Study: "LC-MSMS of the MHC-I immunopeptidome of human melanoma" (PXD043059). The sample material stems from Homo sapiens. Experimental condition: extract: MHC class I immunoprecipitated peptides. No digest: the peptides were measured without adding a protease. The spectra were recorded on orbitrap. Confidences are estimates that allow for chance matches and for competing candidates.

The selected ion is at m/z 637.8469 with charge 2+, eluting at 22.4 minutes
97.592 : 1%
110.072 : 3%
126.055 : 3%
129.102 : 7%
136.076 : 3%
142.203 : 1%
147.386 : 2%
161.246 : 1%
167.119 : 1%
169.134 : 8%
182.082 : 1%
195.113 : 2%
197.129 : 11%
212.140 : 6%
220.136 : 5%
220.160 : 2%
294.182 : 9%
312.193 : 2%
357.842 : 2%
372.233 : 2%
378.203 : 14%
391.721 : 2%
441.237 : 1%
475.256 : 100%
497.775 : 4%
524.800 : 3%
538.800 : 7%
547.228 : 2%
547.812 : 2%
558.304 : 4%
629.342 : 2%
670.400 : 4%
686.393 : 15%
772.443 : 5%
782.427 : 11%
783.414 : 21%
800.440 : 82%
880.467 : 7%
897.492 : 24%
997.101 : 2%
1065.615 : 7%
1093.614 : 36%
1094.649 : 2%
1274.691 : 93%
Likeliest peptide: KSRGEKNPPVY - 0.99
Modifications: none; Chemical formula: C56H91N17O17; Calculated monoisotopic mass: 1273.6779 Da; Cleavages seen: 7 of 10; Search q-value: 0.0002; Source protein: MAX gene-associated protein (MGA, Q8IWI9); Position in protein: 1381-1391; Taxon: Homo sapiens; Residues the ladder does not order: K1-R3, G4-E5
Assignments: 136.076 immonium Y | 167.119 int(PP-CO) | 169.134 int(PV-CO) | 182.082 y1 | 195.113 int(PP) | 197.129 int(PV) | 294.182 int(PPV) | 372.233 b3 | 378.203 y3 | 391.721 b7-H2O²⁺ | 475.256 y4 | 497.775 b9²⁺ | 538.800 b10-NH3²⁺ | 558.304 b5 | 686.393 b6 | 772.443 a7 | 782.427 b7-H2O | 783.414 b7-NH3 | 800.440 b7 | 880.467 b8-NH3 | 897.492 b8 | 1065.615 a10 | 1093.614 b10 | 1274.691 parent